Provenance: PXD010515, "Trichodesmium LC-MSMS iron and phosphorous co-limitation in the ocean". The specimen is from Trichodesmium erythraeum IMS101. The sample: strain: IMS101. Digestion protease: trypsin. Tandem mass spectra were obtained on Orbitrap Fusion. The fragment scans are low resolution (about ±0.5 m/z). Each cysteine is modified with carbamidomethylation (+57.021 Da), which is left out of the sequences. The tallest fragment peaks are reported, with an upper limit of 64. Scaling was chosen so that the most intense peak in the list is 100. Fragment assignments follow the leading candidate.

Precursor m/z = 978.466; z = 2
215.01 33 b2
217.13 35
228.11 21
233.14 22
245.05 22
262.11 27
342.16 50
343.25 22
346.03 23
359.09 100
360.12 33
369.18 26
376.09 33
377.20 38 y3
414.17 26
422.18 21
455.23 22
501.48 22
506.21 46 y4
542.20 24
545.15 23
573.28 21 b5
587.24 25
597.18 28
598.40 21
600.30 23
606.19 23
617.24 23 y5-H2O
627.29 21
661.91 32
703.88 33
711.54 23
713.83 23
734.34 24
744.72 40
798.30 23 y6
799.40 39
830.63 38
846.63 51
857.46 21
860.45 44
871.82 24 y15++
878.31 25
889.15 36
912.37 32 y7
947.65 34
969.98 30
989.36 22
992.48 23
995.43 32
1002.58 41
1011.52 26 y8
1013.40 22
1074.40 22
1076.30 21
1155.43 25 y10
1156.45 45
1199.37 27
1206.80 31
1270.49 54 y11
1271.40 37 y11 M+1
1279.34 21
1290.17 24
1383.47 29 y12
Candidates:
1. ITPFNLDGSVNYEETEK, probability 99%
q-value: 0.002; Protein: 4-hydroxy-tetrahydrodipicolinate synthase (dapA, Q118P2); Residues: 12-28; Organism: Trichodesmium erythraeum; Specificity: one end was not made by the enzyme